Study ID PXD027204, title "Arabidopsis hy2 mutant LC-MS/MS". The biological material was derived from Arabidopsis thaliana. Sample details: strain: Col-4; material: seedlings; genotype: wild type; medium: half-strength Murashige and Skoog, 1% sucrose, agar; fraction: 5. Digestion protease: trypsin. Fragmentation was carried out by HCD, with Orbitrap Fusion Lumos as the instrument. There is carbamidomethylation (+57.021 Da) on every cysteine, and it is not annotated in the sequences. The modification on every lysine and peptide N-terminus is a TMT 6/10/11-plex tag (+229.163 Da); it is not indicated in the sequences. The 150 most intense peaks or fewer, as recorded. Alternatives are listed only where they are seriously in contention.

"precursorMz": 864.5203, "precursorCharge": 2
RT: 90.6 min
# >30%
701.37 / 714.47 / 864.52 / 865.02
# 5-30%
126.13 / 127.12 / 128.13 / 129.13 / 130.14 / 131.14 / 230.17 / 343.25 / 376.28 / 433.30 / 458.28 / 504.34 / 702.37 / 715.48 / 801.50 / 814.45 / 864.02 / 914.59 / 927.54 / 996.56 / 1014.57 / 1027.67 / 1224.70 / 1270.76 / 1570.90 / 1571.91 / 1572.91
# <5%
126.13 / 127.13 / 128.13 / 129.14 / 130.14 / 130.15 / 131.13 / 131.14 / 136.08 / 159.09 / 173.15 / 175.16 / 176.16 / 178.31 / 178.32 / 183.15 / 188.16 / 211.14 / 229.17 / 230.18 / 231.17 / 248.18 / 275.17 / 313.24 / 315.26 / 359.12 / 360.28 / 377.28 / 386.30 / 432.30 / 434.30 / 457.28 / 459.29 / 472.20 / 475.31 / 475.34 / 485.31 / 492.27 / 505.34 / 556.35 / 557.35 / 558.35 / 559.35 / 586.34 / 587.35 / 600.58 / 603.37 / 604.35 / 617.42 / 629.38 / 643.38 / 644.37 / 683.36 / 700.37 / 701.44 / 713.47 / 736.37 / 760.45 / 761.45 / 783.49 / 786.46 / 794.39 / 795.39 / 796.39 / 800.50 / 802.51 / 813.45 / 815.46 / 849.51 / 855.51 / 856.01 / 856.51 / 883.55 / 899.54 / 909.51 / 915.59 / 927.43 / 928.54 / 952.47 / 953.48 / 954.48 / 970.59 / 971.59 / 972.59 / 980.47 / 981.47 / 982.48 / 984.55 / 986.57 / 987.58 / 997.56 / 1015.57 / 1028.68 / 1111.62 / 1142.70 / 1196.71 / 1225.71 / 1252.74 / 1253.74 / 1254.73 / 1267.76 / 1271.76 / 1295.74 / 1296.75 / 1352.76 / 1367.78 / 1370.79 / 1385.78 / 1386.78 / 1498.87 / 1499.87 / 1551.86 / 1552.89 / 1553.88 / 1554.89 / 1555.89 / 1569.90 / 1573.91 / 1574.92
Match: LDQDILSPLAGK (99%)
Modified residues: only the fixed ones; Elemental formula: C72[13C]8H136N16[15N]2O23; Calculated mass: 1727.0235 Da; Explained intensity: 84%; Backbone bonds with an ion: 11 of 11; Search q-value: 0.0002; Precursor neutral mass: 1727.026 Da
Marked peaks: 376.28 is y1, 433.30 is y2, 504.34 is y3, 617.42 is y4, 714.47 is y5, 801.50 is y6, 914.59 is y7, 1027.67 is y8, 1142.70 is y9, 1270.76 is y10, 1385.78 is y11, 343.25 is b1, 458.28 is b2, 586.34 is b3, 701.37 is b4, 814.45 is b5, 927.54 is b6, 1014.57 is b7, 1111.62 is b8, 1224.70 is b9, 1295.74 is b10, 1352.76 is b11, 783.49 is y6-H2O, 1252.74 is y10-H2O, 1253.74 is y10-NH3, 1367.78 is y11-H2O, 683.36 is b4-H2O, 996.56 is b7-H2O, 315.26 is a1, 558.35 is a3, 786.46 is a5, 899.54 is a6, 986.57 is a7, 1196.71 is a9, 855.51 is precursor-H2O 2+, 864.52 is precursor 2+, 183.15 is internal-PL-CO, 211.14 is internal-PL, 359.12 is internal-DQD, 472.20 is internal-DQDI, 230.17 is tag ion, 126.13 is reporter ion, 126.13 is reporter ion, 127.12 is reporter ion, 127.13 is reporter ion, 128.13 is reporter ion, 128.13 is reporter ion, 129.13 is reporter ion, 129.14 is reporter ion, 130.14 is reporter ion, 130.14 is reporter ion, 130.15 is reporter ion, 131.13 is reporter ion, 131.14 is reporter ion, 131.14 is reporter ion, 231.17 is tag ion 13C, 377.28 is y1 13C, 434.30 is y2 13C, 459.29 is b2 13C, 505.34 is y3 13C, 559.35 is a3 13C, 587.35 is b3 13C, 702.37 is b4 13C, 715.48 is y5 13C, 802.51 is y6 13C, 815.46 is b5 13C, 856.01 is precursor-H2O 2+ 13C, 856.51 is precursor-H2O 2+ 13C2, 865.02 is precursor 2+ 13C, 915.59 is y7 13C, 928.54 is b6 13C, 987.58 is a7 13C, 997.56 is b7-H2O 13C, 1015.57 is b7 13C, 1028.68 is y8 13C, 1225.71 is b9 13C, 1271.76 is y10 13C, 1296.75 is b10 13C, 1386.78 is y11 13C
Likely also present: FDSGTGWPSYYQPIGNNVK/3 at m/z 863.45, with 475.34 is y2, 492.27 is b2, 760.45 is y5, 794.39 is b6, 970.59 is y7, 980.47 is b7